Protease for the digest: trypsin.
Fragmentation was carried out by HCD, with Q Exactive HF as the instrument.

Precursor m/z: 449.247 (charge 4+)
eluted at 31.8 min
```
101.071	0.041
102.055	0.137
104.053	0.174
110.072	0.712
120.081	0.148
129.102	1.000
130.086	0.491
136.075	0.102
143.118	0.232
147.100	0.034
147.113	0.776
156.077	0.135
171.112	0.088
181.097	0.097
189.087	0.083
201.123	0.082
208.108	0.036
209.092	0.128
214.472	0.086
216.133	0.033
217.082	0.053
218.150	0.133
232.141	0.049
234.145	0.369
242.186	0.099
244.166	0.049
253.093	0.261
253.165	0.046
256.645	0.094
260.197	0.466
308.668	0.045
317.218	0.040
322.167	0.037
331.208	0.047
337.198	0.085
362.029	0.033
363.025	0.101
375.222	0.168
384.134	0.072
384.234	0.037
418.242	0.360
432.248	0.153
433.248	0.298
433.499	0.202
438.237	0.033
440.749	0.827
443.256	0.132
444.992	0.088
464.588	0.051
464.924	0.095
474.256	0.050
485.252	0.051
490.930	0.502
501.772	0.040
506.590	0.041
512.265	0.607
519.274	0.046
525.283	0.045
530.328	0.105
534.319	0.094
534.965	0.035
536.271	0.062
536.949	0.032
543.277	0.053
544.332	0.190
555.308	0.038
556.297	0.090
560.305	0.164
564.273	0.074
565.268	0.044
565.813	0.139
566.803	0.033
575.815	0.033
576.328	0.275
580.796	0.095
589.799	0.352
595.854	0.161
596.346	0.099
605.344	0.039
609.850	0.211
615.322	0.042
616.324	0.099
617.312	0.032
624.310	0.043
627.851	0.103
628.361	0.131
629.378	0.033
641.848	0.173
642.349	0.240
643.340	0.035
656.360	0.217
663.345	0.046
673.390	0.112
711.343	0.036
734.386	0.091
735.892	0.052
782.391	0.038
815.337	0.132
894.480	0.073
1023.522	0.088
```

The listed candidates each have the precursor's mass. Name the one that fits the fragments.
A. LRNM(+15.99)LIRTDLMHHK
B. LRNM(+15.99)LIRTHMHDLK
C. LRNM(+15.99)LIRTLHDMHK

The answer is B, LRNM(+15.99)LIRTHMHDLK. A count of matched b and y ions gives 4 for A, 11 for B and 5 for C.

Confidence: good
Could also be: LRNMLIRTHM(+15.99)HDLK (speculative)
Marked peaks, taking the likeliest candidate:
147.113: y1+
260.197: y2+
375.222: y3+
256.645: y4++
322.167: y5++
519.274: y8++
575.815: y9++
384.234: b3+
576.328: b9++
641.848: b10++
512.265: b12+++
129.102: y1-H2O+
130.086: y1-NH3+
242.186: y2-H2O+
566.803: y9-H2O++
253.165: b2-NH3+
433.248: prec-CH4SO++++
444.992: prec-NH3++++
384.134: int. MHD
104.053: immonium M
110.072: immonium H
433.499: prec-CH4SO++++ isotope
642.349: b10++ isotope